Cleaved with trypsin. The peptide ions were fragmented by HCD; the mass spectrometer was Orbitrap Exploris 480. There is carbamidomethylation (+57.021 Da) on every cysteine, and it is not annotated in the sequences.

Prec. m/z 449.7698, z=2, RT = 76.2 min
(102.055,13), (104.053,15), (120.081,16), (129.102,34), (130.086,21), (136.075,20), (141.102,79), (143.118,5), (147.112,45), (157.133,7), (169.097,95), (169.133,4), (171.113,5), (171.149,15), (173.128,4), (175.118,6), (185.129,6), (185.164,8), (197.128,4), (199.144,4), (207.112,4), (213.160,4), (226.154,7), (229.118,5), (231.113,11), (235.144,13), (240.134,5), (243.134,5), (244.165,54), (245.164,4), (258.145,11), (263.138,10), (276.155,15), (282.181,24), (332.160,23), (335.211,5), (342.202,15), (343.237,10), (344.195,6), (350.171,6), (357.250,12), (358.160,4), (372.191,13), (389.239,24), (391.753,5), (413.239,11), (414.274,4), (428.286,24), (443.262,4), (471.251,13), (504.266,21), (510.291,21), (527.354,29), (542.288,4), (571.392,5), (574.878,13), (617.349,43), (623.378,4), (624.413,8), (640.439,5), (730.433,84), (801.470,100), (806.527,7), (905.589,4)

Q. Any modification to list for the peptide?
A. No reportable modification.

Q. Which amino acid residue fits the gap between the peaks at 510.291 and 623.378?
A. The gap is 113.087, which matches leucine or isoleucine (L/I), residue mass 113.084.

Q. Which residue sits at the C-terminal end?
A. The residue is lysine (K).

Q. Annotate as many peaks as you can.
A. y_1 +K 147.11 | y_2 +E 276.16 | y_3 +L 389.24 | y_4 +D 504.27 | y_5 +I 617.35 | y_6 +I 730.43 | b_2 +AP 169.10 | b_3 +I 282.18 | b_5 +ID 510.29 | b_6 +L 623.38 | y_1-H2O 129.10 | y_1-NH3 130.09 | y_2-H2O 258.15 | a_2 141.10 | int. ID 229.12 | int. LE 243.13 | int. IID 342.20 | int. DLE 358.16 | imm. E 102.06

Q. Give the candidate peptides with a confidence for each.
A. APIIDLEK - fairly confident, 85%; PAIIDLEK - doubtful, 5%
Two adjacent residues could be the other way round.

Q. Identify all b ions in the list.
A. b2, b3, b5 and b6.

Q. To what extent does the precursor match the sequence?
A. The error is +8.8 ppm, given a calculated m/z of 449.7658.

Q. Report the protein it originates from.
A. MAC/Perforin domain protein (HMPREF2531_00448, A0A139LU56, Bacteroides intestinalis), residues 77 to 84; the same sequence is also encoded elsewhere (other genes: 1).